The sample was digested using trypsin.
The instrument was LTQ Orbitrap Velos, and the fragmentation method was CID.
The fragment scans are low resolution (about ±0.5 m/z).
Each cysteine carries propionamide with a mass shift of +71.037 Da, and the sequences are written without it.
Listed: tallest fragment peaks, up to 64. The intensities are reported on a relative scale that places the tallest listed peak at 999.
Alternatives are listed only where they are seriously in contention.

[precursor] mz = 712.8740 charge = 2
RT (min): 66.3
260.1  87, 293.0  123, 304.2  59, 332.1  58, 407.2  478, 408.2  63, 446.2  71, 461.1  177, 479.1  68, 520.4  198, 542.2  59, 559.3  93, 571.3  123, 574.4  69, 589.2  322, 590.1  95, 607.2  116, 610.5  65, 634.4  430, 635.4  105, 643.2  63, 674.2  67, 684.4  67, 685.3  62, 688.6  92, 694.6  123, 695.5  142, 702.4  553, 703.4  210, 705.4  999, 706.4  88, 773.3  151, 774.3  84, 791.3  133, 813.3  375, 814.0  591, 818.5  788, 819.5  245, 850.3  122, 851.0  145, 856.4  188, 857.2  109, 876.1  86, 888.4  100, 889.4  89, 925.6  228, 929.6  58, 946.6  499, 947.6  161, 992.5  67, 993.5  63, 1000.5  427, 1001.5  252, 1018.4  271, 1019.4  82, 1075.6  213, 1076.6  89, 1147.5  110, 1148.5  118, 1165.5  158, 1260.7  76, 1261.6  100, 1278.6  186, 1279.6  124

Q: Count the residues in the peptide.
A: Peptide length = 12 residues.

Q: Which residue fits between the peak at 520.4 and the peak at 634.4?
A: That is a gap of 114.0, so it matches asparagine (N) (residue mass 114.0).

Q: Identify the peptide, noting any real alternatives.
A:
* EGYEQIANIFIK, 0.99

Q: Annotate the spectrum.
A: 260.1: y2+ | 407.2: y3+ | 520.4: y4+ | 634.4: y5+ | 705.4: y6+ | 818.5: y7+ | 946.6: y8+ | 1075.6: y9+ | 479.1: b4+ | 607.2: b5+ | 791.3: b7+ | 1018.4: b9+ | 1165.5: b10+ | 1278.6: b11+ | 929.6: y8-NH3+ | 332.1: b3-H2O+ | 461.1: b4-H2O+ | 589.2: b5-H2O+ | 702.4: b6-H2O+ | 773.3: b7-H2O+ | 888.4: b8-NH3+ | 1000.5: b9-H2O+ | 1147.5: b10-H2O+ | 1148.5: b10-NH3+ | 1260.7: b11-H2O+ | 1261.6: b11-NH3+ | 408.2: y3+ 13C | 635.4: y5+ 13C | 703.4: b6-H2O+ 13C | 706.4: y6+ 13C | 819.5: y7+ 13C | 947.6: y8+ 13C | 1019.4: b9+ 13C | 1076.6: y9+ 13C | 1279.6: b11+ 13C

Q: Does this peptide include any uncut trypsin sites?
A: None were missed.

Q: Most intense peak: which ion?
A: The signal at m/z 705.4 corresponds to y6+, namely the last 6 residues (ANIFIK), charge 1+.

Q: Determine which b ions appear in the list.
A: b4, b5, b7, b9, b10 and b11.